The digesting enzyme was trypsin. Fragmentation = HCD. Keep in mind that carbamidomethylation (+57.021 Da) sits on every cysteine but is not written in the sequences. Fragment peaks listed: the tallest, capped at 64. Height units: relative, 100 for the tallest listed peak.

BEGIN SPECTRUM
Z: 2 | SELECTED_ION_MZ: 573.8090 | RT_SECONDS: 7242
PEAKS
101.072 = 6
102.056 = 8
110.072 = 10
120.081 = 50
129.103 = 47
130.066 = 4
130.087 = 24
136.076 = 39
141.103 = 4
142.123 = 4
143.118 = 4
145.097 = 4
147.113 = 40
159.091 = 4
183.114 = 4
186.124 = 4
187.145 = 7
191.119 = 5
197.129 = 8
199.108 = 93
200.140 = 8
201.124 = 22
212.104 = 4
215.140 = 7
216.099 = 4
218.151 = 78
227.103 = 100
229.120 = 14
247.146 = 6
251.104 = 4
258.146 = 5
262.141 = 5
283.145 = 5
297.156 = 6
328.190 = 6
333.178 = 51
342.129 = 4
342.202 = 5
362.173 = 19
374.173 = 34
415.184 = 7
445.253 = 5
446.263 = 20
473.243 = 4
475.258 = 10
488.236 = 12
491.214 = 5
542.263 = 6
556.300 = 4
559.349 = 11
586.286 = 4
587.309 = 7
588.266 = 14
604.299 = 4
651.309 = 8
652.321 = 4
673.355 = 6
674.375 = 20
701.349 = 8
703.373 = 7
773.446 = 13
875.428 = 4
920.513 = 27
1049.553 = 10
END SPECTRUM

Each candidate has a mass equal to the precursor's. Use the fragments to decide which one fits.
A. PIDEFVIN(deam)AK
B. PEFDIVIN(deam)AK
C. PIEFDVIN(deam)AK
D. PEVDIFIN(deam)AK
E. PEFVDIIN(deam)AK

(E)

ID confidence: 99%
Peak labels: 147.11 -> y1, 218.15 -> y2, 333.18 -> y3, 446.26 -> y4, 559.35 -> y5, 674.38 -> y6, 773.45 -> y7, 920.51 -> y8, 1049.55 -> y9, 227.10 -> b2, 374.17 -> b3, 473.24 -> b4, 588.27 -> b5, 701.35 -> b6, 129.10 -> y1-H2O, 130.09 -> y1-NH3, 200.14 -> y2-H2O, 201.12 -> y2-NH3, 199.11 -> a2, 673.36 -> a6, 229.12 -> internal DI, 247.15 -> internal FV, 328.19 -> internal VDI, 342.20 -> internal DII, 362.17 -> internal FVD, 475.26 -> internal FVDI, 491.21 -> internal EFVD, 102.06 -> Imm-E, 120.08 -> Imm-F